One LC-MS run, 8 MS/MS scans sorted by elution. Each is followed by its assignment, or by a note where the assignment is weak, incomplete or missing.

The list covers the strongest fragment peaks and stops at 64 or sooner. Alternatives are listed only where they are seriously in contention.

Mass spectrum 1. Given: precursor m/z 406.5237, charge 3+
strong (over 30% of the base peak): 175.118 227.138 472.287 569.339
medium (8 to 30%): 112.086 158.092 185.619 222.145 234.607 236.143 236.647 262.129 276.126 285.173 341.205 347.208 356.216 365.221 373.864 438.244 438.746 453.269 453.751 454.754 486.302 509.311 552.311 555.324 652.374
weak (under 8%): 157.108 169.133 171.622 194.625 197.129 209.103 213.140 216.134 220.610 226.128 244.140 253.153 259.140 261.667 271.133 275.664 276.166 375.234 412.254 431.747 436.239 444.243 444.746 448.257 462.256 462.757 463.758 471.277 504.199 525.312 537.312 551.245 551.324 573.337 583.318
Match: [+144.1021]-S[+79.9663]RT[+79.9663]PPVTR - very strong
PTMs: an iTRAQ 4-plex tag on the N-terminus, phosphorylation on S1 and phosphorylation on T3
Precursor error: +0.4 ppm
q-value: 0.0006
From protein: Serine/arginine repetitive matrix protein 2 (SRRM2, Q9UQ35)
Matched peaks: 112.086 is immonium R-17, 157.108 is y1-18, 158.092 is y1-17, 169.133 is int. PV-28, 175.118 is y1, 185.619 is b2-98(2+), 197.129 is int. PV, 234.607 is b2(2+), 236.647 is y4(2+), 259.140 is y2-17, 276.126 is b3-98(2+), 276.166 is y2, 285.173 is y5(2+), 373.864 is prec-98(3+), 375.234 is y3, 472.287 is y4, 551.245 is b3-98, 551.324 is y5-18, 552.311 is y5-17, 569.339 is y5, 652.374 is y6-98

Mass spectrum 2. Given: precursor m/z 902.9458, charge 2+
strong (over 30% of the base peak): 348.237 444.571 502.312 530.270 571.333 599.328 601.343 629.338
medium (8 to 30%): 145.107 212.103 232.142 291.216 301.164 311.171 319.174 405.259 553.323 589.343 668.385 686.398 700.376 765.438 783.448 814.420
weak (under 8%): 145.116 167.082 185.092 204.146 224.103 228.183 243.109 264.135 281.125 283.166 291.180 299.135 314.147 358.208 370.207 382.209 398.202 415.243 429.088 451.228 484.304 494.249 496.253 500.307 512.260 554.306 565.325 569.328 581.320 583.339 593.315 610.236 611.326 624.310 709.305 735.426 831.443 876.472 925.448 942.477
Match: [+144.1021]-SSPNVANQPPS[+79.9663]PGGK[+144.1021] - very strong
PTMs: an iTRAQ 4-plex tag on the N-terminus, phosphorylation on S11 and an iTRAQ 4-plex tag on K15
Precursor error: +0.6 ppm
From protein: Afadin (AFDN, P55196)
Matched peaks: 167.082 is int. SP-18, 185.092 is int. SP, 204.146 is a1, 212.103 is int. PN, 232.142 is b1, 243.109 is int. NQ, 281.125 is int. SPN-18, 291.180 is a2, 291.216 is y1, 299.135 is int. SPN, 301.164 is b2-18, 311.171 is int. PNV, 314.147 is int. ANQ, 319.174 is b2, 348.237 is y2, 382.209 is int. PNVA, 398.202 is int. SPNV, 405.259 is y3, 484.304 is y4-18, 496.253 is int. PNVAN, 502.312 is y4, 512.260 is b4-18, 530.270 is b4, 571.333 is y5-98, 601.343 is a5, 611.326 is b5-18, 624.310 is int. PNVANQ, 629.338 is b5, 668.385 is y6-98, 700.376 is b6, 765.438 is y7-98, 814.420 is b7, 925.448 is b8-17, 942.477 is b8

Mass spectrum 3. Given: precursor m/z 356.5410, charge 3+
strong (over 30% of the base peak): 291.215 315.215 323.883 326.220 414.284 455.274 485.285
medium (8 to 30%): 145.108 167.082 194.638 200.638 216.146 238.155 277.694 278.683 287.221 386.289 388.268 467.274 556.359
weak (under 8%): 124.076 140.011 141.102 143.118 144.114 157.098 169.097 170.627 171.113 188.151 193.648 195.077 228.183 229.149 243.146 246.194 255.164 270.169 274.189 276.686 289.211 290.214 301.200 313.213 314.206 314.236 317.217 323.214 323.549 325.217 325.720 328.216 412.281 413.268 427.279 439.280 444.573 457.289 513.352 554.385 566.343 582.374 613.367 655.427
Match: [+144.1021]-AVVVS[+79.9663]PK[+144.1021] - strong
PTMs: an iTRAQ 4-plex tag on the N-terminus, phosphorylation on S5 and an iTRAQ 4-plex tag on K7
Precursor error: -1.8 ppm
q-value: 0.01
Matched peaks: 145.108 is tag ion, 188.151 is a1, 194.638 is y2(2+), 216.146 is b1, 229.149 is y3-98(2+), 274.189 is y1-17, 278.683 is y4-98(2+), 287.221 is a2, 291.215 is y1, 315.215 is b2, 323.883 is prec-98(3+), 328.216 is y5-98(2+), 386.289 is a3, 388.268 is y2, 414.284 is b3, 457.289 is y3-98, 513.352 is b4, 556.359 is y4-98, 582.374 is b5-98, 655.427 is y5-98

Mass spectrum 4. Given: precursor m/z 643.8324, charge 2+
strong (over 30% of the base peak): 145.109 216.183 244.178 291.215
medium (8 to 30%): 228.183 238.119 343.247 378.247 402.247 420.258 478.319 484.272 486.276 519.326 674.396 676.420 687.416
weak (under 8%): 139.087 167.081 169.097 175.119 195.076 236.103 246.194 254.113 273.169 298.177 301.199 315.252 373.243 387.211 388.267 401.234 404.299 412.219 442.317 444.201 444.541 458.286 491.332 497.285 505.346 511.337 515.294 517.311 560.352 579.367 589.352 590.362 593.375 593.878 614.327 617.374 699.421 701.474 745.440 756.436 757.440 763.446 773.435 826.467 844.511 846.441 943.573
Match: [+144.1021]-VVGDGGS[+79.9663]ISK[+144.1021] - very strong
PTMs: an iTRAQ 4-plex tag on the N-terminus, phosphorylation on S7 and an iTRAQ 4-plex tag on K10
Precursor error: -1.6 ppm
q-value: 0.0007
From protein: Tubulin epsilon chain (TUBE1, Q9UJT0)
Matched peaks: 145.109 is tag ion, 216.183 is a1, 244.178 is b1, 291.215 is y1, 315.252 is a2, 343.247 is b2, 378.247 is y2, 444.201 is y7(2+), 491.332 is y3, 497.285 is b4-18, 515.294 is b4, 560.352 is y4-98, 617.374 is y5-98, 674.396 is y6-98, 846.441 is y8-98

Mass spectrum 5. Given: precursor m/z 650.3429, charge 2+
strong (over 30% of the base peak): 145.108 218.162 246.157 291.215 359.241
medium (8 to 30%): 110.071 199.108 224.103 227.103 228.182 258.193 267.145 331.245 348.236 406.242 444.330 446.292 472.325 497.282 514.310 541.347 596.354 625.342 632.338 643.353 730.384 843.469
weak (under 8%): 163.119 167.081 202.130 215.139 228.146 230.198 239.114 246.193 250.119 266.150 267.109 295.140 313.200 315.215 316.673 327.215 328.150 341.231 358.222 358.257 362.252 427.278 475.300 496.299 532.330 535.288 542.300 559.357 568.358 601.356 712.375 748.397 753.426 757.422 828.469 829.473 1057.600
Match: [+144.1021]-TLLSES[+79.9663]PGK[+144.1021] - very strong
PTMs: an iTRAQ 4-plex tag on the N-terminus, phosphorylation on S6 and an iTRAQ 4-plex tag on K9
Precursor error: -1.1 ppm
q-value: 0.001
From protein: Endoribonuclease Dicer (DICER1, Q9UPY3)
Matched peaks: 145.108 is tag ion, 218.162 is a1, 246.157 is b1, 291.215 is y1, 331.245 is a2, 341.231 is b2-18, 348.236 is y2, 359.241 is b2, 427.278 is y3-18, 444.330 is a3, 472.325 is b3, 514.310 is y4-98, 541.347 is b4-18, 559.357 is b4, 601.356 is prec-98(2+), 643.353 is y5-98, 730.384 is y6-98, 757.422 is b6-98, 843.469 is y7-98

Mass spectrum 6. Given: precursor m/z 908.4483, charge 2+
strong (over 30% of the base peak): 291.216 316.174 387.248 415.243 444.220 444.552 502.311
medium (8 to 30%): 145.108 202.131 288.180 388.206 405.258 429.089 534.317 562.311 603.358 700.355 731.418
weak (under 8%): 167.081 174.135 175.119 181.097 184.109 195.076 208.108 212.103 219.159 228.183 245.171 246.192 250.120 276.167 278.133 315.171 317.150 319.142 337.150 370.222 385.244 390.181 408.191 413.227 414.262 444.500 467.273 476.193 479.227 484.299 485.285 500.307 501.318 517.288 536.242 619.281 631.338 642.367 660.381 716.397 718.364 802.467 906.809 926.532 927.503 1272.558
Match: [+144.1021]-GNVFSS[+79.9663]PTAAGTPNK[+144.1021] - weak; alternatively [+144.1021]-GNVFS[+79.9663]SPTAAGTPNK[+144.1021] - very weak
Positional isomers that this scan does not fully resolve.
From protein: Caldesmon (CALD1, Q05682)
Matched peaks (best match): 174.135 is a1, 184.109 is int. PN-28, 202.131 is b1, 212.103 is int. PN, 288.180 is a2, 291.216 is y1, 316.174 is b2, 387.248 is a3, 405.258 is y2, 415.243 is b3, 484.299 is y3-18, 485.285 is y3-17, 502.311 is y3, 534.317 is a4, 562.311 is b4, 603.358 is y4, 619.281 is y11-17(2+), 631.338 is b5-18, 642.367 is y5-18, 660.381 is y5, 718.364 is b6-98, 731.418 is y6

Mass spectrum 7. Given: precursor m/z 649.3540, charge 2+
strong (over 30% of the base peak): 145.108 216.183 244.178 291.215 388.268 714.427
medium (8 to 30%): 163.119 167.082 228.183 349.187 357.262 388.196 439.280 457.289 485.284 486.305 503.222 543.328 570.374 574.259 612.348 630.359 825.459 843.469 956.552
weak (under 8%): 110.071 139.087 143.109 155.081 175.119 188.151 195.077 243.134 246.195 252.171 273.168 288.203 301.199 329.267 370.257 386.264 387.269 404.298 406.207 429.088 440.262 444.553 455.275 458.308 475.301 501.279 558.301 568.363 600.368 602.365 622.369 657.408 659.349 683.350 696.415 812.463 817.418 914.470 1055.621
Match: [+144.1021]-VIEGSLS[+79.9663]PK[+144.1021] - very strong
PTMs: an iTRAQ 4-plex tag on the N-terminus, phosphorylation on S7 and an iTRAQ 4-plex tag on K9
Precursor error: +0.0 ppm
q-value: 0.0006
From protein: SURP and G-patch domain-containing protein 2 (SUGP2, Q8IX01)
Matched peaks: 145.108 is tag ion, 216.183 is a1, 243.134 is int. IE, 244.178 is b1, 291.215 is y1, 329.267 is a2, 357.262 is b2, 370.257 is y2-18, 388.268 is y2, 457.289 is y3-98, 458.308 is a3, 486.305 is b3, 543.328 is b4, 570.374 is y4-98, 600.368 is prec-98(2+), 602.365 is a5, 612.348 is b5-18, 630.359 is b5, 657.408 is y5-98, 714.427 is y6-98, 812.463 is b7-98, 843.469 is y7-98, 956.552 is y8-98

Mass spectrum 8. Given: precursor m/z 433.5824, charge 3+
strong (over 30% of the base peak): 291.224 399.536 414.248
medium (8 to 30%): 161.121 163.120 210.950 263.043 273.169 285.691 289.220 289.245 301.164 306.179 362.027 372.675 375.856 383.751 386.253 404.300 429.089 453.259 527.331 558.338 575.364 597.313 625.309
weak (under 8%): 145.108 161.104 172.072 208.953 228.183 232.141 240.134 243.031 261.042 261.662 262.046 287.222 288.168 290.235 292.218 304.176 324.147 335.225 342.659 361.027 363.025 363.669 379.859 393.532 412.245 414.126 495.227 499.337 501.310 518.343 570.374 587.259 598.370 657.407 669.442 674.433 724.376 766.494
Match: [+144.1021]-SS[+79.9663]LLVGNLK[+144.1021] - strong
PTMs: an iTRAQ 4-plex tag on the N-terminus, phosphorylation on S2 and an iTRAQ 4-plex tag on K9
Precursor error: +0.3 ppm
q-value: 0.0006
From protein: Polyhomeotic-like protein 2 (PHC2, Q8IXK0)
Matched peaks: 145.108 is tag ion, 232.141 is b1, 301.164 is b2-98, 404.300 is y2, 414.248 is b3-98, 518.343 is y3, 527.331 is b4-98, 558.338 is y4-17, 575.364 is y4, 597.313 is a4, 625.309 is b4, 657.407 is y5-17, 674.433 is y5, 724.376 is b5

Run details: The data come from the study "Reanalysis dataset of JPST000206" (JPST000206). The sample is from Homo sapiens. Quantitative phosphoproteomics comparing a metastatic clone of the colorectal cancer cell line HCT116 with its non-metastatic parent clone. The sample: strain: HCT116; material: cells; extract: IMAC phosphopeptide enrichment; itraq mix: metastatic clone (116, 117) and non-metastatic parent clone (114, 115). For digestion, trypsin was used. Note that the instrument was LTQ Orbitrap Velos.